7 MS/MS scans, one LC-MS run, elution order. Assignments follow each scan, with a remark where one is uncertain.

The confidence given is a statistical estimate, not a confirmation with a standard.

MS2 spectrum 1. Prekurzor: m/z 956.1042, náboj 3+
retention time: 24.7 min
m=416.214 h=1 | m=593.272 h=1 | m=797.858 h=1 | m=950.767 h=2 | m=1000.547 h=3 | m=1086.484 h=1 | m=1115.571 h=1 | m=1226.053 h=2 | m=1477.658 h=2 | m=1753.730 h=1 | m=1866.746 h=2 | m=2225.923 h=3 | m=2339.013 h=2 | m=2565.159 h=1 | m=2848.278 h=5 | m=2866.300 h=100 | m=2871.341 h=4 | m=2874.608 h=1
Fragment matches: 416.214 is y4, 1000.547 is y9, 1086.484 is b9, 1477.658 is b12 +VEY, 1866.746 is b15 +DC[Carbamidomethyl]N, 1226.053 is b20^2, 2866.300 is prec
Peptide matches: {"KEEYGHNEVVEYDC[Carbamidomethyl]NPNFIIN[Deamidated]GPK": 0.55}

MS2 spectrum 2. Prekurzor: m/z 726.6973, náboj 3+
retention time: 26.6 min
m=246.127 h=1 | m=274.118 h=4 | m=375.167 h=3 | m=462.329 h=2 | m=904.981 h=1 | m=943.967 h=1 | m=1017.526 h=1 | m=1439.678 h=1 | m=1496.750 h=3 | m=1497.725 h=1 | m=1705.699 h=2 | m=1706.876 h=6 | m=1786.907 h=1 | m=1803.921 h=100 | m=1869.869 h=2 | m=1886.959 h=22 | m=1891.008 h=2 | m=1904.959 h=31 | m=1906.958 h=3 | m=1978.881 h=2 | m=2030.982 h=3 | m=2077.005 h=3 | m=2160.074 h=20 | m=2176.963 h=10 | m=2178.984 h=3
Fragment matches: 1496.750 is y13, 1706.876 is y15 +PI, 1803.921 is y16 +P, 1904.959 is y17 +T, 274.118 is b2 +SW, 375.167 is b3 +T, 1786.907 is y16-NH3, 1886.959 is y17-H2O, 943.967 is y17-H2O^2, 246.127 is a2
Peptide matches: {"SWTPPISNSLTC[Carbamidomethyl]EKDTLTK": 0.60}

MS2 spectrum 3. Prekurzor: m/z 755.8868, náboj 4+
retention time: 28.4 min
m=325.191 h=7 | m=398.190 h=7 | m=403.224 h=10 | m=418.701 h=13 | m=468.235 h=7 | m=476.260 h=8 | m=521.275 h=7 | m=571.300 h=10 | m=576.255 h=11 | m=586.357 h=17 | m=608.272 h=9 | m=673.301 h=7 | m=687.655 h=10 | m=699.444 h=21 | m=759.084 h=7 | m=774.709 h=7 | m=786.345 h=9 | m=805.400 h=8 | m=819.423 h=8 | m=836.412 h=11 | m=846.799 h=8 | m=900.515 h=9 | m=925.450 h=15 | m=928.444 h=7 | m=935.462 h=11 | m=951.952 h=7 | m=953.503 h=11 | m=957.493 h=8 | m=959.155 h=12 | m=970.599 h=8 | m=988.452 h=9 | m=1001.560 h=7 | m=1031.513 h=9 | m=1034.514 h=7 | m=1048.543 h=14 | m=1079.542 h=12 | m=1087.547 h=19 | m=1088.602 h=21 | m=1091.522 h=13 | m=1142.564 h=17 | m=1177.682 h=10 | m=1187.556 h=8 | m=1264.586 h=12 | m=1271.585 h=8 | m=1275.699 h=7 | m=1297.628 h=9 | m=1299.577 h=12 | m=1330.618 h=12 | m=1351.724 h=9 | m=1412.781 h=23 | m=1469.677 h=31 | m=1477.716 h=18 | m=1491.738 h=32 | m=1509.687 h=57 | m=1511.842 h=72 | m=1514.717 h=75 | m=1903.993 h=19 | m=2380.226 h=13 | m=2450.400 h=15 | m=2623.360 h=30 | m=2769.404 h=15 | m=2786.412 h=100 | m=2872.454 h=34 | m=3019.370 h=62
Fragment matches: 586.357 is y5, 699.444 is y6 +L, 970.599 is y9 +SAI, 953.503 is y17^2, 2623.360 is y24, 2786.412 is y25 +Y, 774.709 is b21^3, 2769.404 is y25-NH3, 1271.585 is b12-H2O
Peptide matches: {"FSYSSGHVHLSSEN[Deamidated]KFQNSAILTIQPK": 0.20, "FSYSSGHVHLSSENKFQN[Deamidated]SAILTIQPK": 0.20, "FSYSSGHVHLSSENKFQ[Deamidated]NSAILTIQPK": 0.10, "FSYSSGHVHLSSENKFQNSAILTIQPK with an M+1 precursor": 0.10}

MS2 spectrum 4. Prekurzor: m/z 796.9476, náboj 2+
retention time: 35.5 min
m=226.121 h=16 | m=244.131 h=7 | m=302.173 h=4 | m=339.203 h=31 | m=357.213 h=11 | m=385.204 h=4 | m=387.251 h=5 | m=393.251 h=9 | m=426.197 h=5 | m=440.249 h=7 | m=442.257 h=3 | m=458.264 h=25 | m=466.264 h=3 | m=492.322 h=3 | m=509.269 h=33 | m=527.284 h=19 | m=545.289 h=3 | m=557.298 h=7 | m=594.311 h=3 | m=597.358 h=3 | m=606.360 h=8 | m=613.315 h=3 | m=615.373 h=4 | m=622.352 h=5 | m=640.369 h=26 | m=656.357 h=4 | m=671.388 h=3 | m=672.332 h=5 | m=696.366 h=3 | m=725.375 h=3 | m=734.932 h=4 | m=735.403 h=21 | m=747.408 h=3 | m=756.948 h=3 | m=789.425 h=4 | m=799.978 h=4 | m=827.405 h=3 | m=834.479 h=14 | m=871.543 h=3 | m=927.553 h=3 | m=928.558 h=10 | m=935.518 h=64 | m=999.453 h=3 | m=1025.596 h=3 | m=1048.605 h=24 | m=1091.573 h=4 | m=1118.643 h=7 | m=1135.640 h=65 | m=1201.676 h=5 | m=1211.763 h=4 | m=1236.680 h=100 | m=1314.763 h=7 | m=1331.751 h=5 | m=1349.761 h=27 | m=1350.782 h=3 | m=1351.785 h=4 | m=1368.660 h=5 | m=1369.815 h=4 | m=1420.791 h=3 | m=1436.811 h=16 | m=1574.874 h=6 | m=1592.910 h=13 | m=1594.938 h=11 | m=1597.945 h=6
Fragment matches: 393.251 is y3 +FVK, 492.322 is y4 +V, 606.360 is y5 +N, 735.403 is y6 +E, 834.479 is y7 +V, 935.518 is y8 +T, 1048.605 is y9 +I, 1135.640 is y10 +S, 1236.680 is y11 +T, 1349.761 is y12 +I, 1436.811 is y13 +S, 244.131 is b2 +[Carbamidomethyl]-VS, 357.213 is b3 +I, 458.264 is b4 +T, 545.289 is b5 +S, 1331.751 is y12-H2O, 226.121 is b2-H2O, 339.203 is b3-H2O, 440.249 is b4-H2O, 527.284 is b5-H2O, 640.369 is b6-H2O, 302.173 is internal SIT
Peptide matches: {"[Carbamidomethyl]-VSITSITVENVFVK": 0.70}

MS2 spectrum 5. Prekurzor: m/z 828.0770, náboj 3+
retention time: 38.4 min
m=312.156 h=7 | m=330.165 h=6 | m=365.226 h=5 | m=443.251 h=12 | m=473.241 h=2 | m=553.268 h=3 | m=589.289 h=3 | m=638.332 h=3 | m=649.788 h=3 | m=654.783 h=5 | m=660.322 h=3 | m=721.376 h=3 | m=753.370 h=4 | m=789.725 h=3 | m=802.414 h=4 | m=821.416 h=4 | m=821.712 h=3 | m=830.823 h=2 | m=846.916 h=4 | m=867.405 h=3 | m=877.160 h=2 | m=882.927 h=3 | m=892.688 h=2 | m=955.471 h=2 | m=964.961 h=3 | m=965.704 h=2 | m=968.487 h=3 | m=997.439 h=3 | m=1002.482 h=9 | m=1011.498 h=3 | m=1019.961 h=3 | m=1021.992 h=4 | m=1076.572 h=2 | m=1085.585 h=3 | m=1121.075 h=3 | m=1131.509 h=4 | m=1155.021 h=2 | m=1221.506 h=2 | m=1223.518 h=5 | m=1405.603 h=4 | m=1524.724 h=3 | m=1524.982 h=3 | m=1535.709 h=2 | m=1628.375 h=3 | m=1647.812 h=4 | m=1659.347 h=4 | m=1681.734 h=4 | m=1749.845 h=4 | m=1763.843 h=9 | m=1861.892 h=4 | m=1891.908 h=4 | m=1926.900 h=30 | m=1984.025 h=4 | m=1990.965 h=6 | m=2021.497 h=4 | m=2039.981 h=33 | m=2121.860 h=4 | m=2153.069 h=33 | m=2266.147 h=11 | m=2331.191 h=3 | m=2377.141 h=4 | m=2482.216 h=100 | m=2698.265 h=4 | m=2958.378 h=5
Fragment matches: 638.332 is y5, 753.370 is y6 +D, 997.439 is y8 +ED, 1221.506 is y10 +HS, 654.783 is y11^2 +S, 1535.709 is y13 +KV, 1763.843 is y15 +LD, 1926.900 is y16 +Y, 2039.981 is y17 +I, 2153.069 is y18 +I, 2266.147 is y19 +L, 330.165 is b3 +N[Deamidated]TL, 443.251 is b4 +I, 1011.498 is y17-H2O^2, 312.156 is b3-H2O, 2482.216 is prec
Peptide matches: {"N[Deamidated]TLIIYLDKVSHSEDDC[Carbamidomethyl]LAFK": 0.95}

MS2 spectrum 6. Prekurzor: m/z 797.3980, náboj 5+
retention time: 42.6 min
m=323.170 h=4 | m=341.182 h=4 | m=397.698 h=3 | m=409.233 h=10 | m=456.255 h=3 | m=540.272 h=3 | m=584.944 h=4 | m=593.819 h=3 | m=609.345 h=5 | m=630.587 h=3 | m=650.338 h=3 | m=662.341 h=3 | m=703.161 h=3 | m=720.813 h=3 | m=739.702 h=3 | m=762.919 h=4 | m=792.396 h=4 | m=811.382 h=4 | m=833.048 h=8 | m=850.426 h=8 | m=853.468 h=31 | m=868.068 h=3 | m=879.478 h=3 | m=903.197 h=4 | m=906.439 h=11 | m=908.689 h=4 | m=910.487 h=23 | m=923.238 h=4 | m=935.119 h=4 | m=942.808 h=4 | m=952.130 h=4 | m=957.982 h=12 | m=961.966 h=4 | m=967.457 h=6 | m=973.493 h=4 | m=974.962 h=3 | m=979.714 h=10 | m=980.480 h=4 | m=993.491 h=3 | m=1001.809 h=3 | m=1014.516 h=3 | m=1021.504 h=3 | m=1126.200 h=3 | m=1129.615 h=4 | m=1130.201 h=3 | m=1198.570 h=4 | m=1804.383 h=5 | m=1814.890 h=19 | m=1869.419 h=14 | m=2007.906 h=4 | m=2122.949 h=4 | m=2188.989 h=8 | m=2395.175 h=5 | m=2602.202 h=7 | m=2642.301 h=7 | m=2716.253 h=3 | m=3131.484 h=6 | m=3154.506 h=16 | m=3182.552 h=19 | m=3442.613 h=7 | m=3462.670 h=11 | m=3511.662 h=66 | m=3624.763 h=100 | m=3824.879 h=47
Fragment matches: 409.233 is y3 +PHR, 609.345 is y5 +SL, 853.468 is y7 +PF, 1129.615 is y9 +YL, 662.341 is y10^2 +H[Carbamidomethyl], 3154.506 is y24, 3511.662 is y27 +DEL, 3624.763 is y28 +I, 1869.419 is y29^2 +I, 3824.879 is y30 +S, 1198.570 is b20^2, 952.130 is b23^3 +TYH[Carbamidomethyl], 1804.383 is y28-NH3^2, 341.182 is b4-H2O, 2642.301 is b22-H2O
Peptide matches: {"ASSIIDELFQDRFFTREPQDTYH[Carbamidomethyl]YLPFSLPHR": 0.35}

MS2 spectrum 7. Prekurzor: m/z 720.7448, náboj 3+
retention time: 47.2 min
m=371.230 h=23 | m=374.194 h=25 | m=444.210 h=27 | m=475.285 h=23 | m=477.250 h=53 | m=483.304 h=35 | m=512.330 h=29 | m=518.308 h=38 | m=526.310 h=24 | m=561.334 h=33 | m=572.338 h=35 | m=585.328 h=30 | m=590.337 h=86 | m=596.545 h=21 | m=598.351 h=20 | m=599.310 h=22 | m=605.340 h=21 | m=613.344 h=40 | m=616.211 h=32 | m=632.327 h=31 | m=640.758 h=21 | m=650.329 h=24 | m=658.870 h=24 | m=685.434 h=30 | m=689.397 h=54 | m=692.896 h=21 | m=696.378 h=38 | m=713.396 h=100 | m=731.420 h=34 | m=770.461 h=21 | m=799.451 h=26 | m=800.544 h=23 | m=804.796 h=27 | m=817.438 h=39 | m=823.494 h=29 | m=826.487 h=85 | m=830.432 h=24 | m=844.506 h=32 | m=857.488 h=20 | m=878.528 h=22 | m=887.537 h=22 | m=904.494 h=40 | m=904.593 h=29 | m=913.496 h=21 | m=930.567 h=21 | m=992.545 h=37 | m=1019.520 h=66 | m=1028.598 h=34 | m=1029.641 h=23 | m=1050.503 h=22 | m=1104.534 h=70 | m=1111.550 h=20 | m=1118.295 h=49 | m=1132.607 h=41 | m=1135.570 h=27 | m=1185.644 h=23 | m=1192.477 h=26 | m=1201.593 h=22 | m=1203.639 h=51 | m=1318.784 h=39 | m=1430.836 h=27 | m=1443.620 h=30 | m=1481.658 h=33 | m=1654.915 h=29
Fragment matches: 477.250 is y5, 590.337 is y6 +L, 689.397 is y7 +V, 904.494 is y9 +SQ, 1019.520 is y10 +D, 1132.607 is y11 +I, 1203.639 is y12 +A, 658.870 is y13^2 +I, 857.488 is y17^2, 731.420 is b7, 844.506 is b8 +L, 1028.598 is b10 +IA, 1185.644 is y12-H2O, 713.396 is b7-H2O, 826.487 is b8-H2O, 371.230 is internal SLAV, 444.210 is internal IDSQ
Peptide matches: {"VFSLAVNLIAIDSQVLCGAVK": 0.99}

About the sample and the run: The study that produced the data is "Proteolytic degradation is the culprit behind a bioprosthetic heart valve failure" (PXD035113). The biological source of the sample is Homo sapiens. The study asks which factors drive structural valve deterioration of bioprosthetic heart valves fixed with ethylene glycol diglycidyl ether (EGDE) instead of glutaraldehyde. Proteomes of EGDE-treated bioprosthetic valves explanted because of structural valve deterioration were compared with native aortic valves excised for calcific aortic valve disease. Enzyme used for proteolysis: trypsin. The data come from maXis.